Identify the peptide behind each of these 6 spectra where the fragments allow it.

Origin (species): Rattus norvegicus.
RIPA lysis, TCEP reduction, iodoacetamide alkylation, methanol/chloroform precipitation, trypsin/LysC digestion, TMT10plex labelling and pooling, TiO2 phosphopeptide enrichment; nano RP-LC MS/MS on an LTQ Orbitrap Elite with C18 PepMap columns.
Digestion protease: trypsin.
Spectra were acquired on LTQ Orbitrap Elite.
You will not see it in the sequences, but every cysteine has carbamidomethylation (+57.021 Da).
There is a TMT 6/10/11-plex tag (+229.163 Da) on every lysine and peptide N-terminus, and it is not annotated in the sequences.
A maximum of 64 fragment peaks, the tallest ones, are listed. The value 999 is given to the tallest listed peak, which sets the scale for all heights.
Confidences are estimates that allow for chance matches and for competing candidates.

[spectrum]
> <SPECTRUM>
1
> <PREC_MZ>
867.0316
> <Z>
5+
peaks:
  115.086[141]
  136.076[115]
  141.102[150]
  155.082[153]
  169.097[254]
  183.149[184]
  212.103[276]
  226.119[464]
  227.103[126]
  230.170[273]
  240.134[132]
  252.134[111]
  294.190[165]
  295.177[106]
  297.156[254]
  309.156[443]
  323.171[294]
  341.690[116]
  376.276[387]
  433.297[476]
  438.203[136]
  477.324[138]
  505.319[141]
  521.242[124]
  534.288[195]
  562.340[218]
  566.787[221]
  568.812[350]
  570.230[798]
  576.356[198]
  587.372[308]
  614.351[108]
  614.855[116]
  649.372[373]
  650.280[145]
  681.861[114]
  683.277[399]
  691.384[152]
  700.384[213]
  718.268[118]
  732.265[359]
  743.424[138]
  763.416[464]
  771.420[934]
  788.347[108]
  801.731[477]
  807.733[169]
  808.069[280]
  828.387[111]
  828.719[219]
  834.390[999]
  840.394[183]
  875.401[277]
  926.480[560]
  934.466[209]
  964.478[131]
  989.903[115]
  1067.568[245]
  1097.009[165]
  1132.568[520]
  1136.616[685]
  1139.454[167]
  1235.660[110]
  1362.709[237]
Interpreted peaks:
m/z 376.276: y1
m/z 477.324: y2
m/z 763.416: b5-H2O
m/z 230.170: tag ion
Proposed peptides:
1. AQNHTSSDGHTITSLVTHAGTQSSLSM(ox)STEAPSSSITK (prob. 60%)
2. KSSSGSGSDSPPRTSTSELVEVPEEADGPGDSSDIRPR (prob. 5%)
Neutral mass: 4330.122 Da

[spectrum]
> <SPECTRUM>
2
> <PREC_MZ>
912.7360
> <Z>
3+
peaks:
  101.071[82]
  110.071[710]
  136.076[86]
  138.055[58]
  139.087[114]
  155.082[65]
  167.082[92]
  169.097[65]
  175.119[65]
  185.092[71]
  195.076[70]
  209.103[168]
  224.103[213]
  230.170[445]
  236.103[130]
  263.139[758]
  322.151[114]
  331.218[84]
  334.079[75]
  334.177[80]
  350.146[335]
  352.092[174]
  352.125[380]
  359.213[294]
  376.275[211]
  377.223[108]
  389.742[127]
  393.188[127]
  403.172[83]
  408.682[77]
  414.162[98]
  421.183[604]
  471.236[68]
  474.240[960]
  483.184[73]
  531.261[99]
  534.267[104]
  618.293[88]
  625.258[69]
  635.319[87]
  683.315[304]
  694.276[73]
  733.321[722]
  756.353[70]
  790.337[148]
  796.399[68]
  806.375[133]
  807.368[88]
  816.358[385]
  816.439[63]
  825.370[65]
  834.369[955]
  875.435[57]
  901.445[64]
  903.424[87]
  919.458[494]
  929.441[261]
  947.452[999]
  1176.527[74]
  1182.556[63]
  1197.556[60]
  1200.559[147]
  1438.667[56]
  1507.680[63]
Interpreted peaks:
m/z 263.139: y2
m/z 334.177: y3
m/z 471.236: y4
m/z 683.315: y6
m/z 796.399: y7
m/z 1197.556: y11
m/z 1438.667: y14
m/z 359.213: b1
m/z 474.240: b2
m/z 531.261: b3
m/z 1507.680: y15-H2O
m/z 903.424: y18-NH3^2
m/z 816.358: b6-H3PO4
m/z 929.441: b7-H3PO4
m/z 1200.559: b10-H3PO4
m/z 331.218: a1
m/z 350.146: internal PDH
m/z 414.162: internal PGSGD
m/z 421.183: internal PDHA
m/z 101.071: imm. Q
m/z 110.071: imm. H
m/z 230.170: tag ion
Proposed peptides:
1. EN(deam)GS(ph)DTLPSSPGSGDQTLPDHAPF (prob. 70%)
Neutral mass: 2735.186 Da

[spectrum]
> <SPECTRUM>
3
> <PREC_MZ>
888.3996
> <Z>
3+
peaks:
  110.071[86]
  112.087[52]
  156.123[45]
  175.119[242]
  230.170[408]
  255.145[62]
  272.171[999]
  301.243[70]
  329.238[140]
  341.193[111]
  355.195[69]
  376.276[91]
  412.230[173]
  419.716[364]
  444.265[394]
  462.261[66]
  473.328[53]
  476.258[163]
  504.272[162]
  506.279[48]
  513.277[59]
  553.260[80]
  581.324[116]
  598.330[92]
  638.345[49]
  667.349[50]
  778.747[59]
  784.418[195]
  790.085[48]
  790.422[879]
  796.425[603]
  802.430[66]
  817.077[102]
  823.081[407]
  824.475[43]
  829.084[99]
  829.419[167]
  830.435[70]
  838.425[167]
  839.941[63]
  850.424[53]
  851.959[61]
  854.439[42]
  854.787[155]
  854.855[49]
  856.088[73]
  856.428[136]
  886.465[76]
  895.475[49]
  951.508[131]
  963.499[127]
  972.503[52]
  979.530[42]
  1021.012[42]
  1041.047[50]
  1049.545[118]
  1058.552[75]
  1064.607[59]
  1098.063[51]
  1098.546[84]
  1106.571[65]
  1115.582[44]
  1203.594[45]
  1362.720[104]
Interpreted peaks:
m/z 175.119: y1
m/z 272.171: y2
m/z 329.238: b1
m/z 444.265: b2
m/z 581.324: b3
m/z 638.345: b4
m/z 355.195: b5^2
m/z 838.425: b6
m/z 419.716: b6^2
m/z 951.508: b7
m/z 476.258: b7^2
m/z 255.145: y2-NH3
m/z 341.193: y3-H3PO4
m/z 412.230: y4-H3PO4
m/z 598.330: y6-H3PO4
m/z 553.260: y10-H3PO4^2
m/z 1362.720: b11-H3PO4
m/z 851.959: b14-H3PO4^2
m/z 301.243: a1
m/z 110.071: imm. H
m/z 112.087: imm. R-NH3
m/z 230.170: tag ion
Proposed peptides:
1. VDHGAEIITQS(ph)PSRS(ph)SVAS(ph)PR (prob. 55%)
2. VDHGAEIITQS(ph)PS(ph)RSSVAS(ph)PR (prob. 20%)
3. VDHGAEIITQS(ph)PSRSS(ph)VAS(ph)PR (prob. 5%)
4. VDHGAEIIT(ph)QSPSRS(ph)SVAS(ph)PR (prob. 5%)
Neutral mass: 2662.177 Da

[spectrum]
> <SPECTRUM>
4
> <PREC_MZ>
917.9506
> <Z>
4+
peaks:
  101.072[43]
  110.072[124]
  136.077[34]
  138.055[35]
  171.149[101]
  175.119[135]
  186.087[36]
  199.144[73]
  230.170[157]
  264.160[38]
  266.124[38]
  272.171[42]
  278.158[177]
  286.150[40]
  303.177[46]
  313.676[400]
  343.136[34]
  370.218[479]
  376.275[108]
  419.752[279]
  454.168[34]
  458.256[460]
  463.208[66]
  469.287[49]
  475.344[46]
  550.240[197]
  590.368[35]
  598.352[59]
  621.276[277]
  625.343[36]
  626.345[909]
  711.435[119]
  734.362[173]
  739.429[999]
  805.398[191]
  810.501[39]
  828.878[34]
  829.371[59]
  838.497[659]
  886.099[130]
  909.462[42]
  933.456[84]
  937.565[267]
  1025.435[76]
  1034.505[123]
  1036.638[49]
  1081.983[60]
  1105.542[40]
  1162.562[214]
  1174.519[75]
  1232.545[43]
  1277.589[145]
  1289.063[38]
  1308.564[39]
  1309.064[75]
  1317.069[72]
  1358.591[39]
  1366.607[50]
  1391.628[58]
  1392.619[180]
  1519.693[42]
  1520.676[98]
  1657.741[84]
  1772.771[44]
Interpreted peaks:
m/z 175.119: y1
m/z 303.177: y2
m/z 463.208: y3
m/z 550.240: y4
m/z 621.276: y5
m/z 734.362: y6
m/z 805.398: y7
m/z 933.456: y8
m/z 1034.505: y9
m/z 1105.542: y10
m/z 1162.562: y11
m/z 1277.589: y12
m/z 1392.619: y13
m/z 1520.676: y14
m/z 1657.741: y15
m/z 829.371: y15^2
m/z 1772.771: y16
m/z 1025.435: y18^2
m/z 1081.983: y19^2
m/z 1174.519: y21^2
m/z 1317.069: y24^2
m/z 1366.607: y25^2
m/z 458.256: b2
m/z 626.345: b4
m/z 739.429: b5
m/z 838.497: b6
m/z 937.565: b7
m/z 1036.638: b8
m/z 286.150: y2-NH3
m/z 1308.564: y24-NH3^2
m/z 598.352: a4
m/z 711.435: a5
m/z 810.501: a6
m/z 171.149: internal VV-CO
m/z 186.087: internal GQ
m/z 199.144: internal VV
m/z 266.124: internal HQ
m/z 343.136: internal GNNG
m/z 101.072: imm. Q
m/z 110.072: imm. H
m/z 136.077: imm. Y
m/z 230.170: tag ion
m/z 1309.064: y24-NH3^2+i
Proposed peptides:
1. NNPAIVVVGNNGQINYDHQN(deam)DGATQALASCQR (prob. 95%)
Neutral mass: 3667.773 Da

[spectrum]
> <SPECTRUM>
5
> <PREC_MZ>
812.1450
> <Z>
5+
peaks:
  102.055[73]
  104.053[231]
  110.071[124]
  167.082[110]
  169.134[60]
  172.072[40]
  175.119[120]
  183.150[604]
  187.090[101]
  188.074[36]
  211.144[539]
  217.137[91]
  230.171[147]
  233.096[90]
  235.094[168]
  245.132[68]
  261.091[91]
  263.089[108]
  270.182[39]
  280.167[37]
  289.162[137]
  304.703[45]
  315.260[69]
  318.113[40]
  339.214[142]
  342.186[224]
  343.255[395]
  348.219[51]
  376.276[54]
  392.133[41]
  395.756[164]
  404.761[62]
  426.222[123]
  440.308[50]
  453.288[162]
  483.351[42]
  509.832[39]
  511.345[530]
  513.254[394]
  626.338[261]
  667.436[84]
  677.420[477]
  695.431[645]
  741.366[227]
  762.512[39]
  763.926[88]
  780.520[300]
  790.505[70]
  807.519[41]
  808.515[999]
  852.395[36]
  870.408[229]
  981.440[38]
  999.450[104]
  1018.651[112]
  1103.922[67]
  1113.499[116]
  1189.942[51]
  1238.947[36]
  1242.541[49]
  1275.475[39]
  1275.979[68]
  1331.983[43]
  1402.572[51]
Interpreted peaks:
m/z 175.119: y1
m/z 289.162: y2
m/z 426.222: y3
m/z 513.254: y4
m/z 626.338: y5
m/z 741.366: y6
m/z 870.408: y7
m/z 999.450: y8
m/z 1113.499: y9
m/z 1242.541: y10
m/z 1402.572: y11
m/z 343.255: b1
m/z 440.308: b2
m/z 511.345: b3
m/z 695.431: b5
m/z 808.515: b6
m/z 1018.651: b8
m/z 852.395: y7-H2O
m/z 981.440: y8-H2O
m/z 1103.922: y18-H3PO4^2
m/z 1189.942: y20-H3PO4^2
m/z 1275.475: y22-H3PO4^2
m/z 677.420: b5-H2O
m/z 790.505: b6-H2O
m/z 315.260: a1
m/z 483.351: a3
m/z 667.436: a5
m/z 780.520: a6
m/z 172.072: internal GN
m/z 183.150: internal LP-CO
m/z 211.144: internal LP
m/z 217.137: internal LM-CO
m/z 233.096: internal ME-CO
m/z 235.094: internal MM-CO
m/z 245.132: internal LM
m/z 261.091: internal ME
m/z 263.089: internal MM
m/z 318.113: internal MEG
m/z 342.186: internal PLM
m/z 392.133: internal MME
m/z 102.055: imm. E
m/z 104.053: imm. M
m/z 110.071: imm. H
m/z 230.171: tag ion
m/z 1275.979: y22-H3PO4^2+i
Proposed peptides:
1. LPAPSLPLMMEGNGN(deam)GHEHCS(ph)DCENEEDISHNR (prob. 80%)
2. LPAPSLPLMMEGN(deam)GNGHEHCS(ph)DCENEEDISHNR (prob. 10%)
Neutral mass: 4055.689 Da

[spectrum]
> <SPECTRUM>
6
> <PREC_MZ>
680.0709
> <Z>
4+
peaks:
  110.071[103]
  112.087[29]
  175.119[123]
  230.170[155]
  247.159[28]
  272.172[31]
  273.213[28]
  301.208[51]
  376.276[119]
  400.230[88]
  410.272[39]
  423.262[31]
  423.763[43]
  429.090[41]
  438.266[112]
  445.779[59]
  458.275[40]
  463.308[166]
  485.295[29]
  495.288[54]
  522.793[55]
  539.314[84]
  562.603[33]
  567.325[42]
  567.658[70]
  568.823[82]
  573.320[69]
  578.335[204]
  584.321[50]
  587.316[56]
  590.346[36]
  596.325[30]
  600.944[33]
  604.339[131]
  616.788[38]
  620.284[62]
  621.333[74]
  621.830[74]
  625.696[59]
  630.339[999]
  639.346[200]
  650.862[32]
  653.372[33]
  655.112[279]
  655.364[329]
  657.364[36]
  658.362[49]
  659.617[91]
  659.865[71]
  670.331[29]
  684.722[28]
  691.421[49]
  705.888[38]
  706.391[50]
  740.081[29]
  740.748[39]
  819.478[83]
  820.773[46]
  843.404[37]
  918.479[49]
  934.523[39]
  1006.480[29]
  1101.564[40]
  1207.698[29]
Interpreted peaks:
m/z 376.276: y1
m/z 463.308: y2
m/z 578.335: y3
m/z 691.421: y4
m/z 819.478: y6
m/z 301.208: b1
m/z 438.266: b2
m/z 539.314: b3
m/z 1006.480: b8-H3PO4
m/z 273.213: a1
m/z 410.272: a2
m/z 110.071: imm. H
m/z 112.087: imm. R-NH3
m/z 230.170: tag ion
Proposed peptides:
1. AHTPS(ph)GDEQEREHN(deam)GALDSK (prob. 70%)
2. AHTPS(ph)GDEQEREHNGALDSK via the M+1 peak (prob. 15%)
Neutral mass: 2716.254 Da